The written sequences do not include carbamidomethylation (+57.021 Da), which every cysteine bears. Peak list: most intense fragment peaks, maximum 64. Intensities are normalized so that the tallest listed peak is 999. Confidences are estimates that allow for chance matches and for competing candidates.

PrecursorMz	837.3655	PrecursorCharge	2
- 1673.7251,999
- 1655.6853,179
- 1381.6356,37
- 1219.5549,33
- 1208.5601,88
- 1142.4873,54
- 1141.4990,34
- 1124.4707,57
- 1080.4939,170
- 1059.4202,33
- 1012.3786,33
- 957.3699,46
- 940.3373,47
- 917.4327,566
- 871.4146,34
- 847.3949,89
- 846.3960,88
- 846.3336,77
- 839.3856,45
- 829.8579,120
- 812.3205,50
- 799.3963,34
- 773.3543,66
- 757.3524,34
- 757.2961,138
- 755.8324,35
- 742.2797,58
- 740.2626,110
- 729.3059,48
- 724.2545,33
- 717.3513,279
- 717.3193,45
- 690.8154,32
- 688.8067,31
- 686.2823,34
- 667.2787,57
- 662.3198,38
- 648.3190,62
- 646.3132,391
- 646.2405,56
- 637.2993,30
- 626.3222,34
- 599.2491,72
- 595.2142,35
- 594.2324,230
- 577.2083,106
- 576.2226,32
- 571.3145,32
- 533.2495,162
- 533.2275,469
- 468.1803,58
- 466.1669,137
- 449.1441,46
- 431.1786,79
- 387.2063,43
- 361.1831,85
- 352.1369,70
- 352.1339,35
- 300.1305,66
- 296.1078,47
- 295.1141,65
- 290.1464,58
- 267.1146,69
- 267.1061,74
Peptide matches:
1) YMGNQYAEAIGDADR [99%]
Calculated mass: 1672.7151 Da | Explained intensity: 67% | Backbone bonds with an ion: 12 of 14 | Protein: Outer membrane protein assembly factor BamD (bamD, Q9A6U9) | Observed mass: 1672.716 Da | Order not fixed by the main ion series: G11-D12, D14-R15
Annotation: 267.11 a2 | 290.15 y2 | 295.11 b2 | 300.13 GNQ internal | 352.13 b3 | 361.18 y3 | 449.14 b4-17 | 533.23 y5 | 576.22 b5-18 | 577.21 b5-17 | 594.23 b5 | 646.31 y6 | 717.35 y7 | 729.31 a6 | 740.26 b6-17 | 755.83 y14^2+ | 757.30 b6 | 846.40 y8 | 847.39 y8 isotope | 917.43 y9 | 940.34 b8-17 | 957.37 b8 | 1080.49 y10 | 1124.47 b10-17 | 1141.50 b10 | 1208.56 y11 | 1673.73 p

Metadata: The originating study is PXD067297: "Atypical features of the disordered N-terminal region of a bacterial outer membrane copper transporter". Organism: Caulobacter vibrioides NA1000. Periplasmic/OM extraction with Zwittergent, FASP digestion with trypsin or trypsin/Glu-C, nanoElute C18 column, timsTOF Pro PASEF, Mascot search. Experimental condition: strain: NA1000; medium: PYE. The protease here was trypsin. Instrument of acquisition: timsTOF Pro.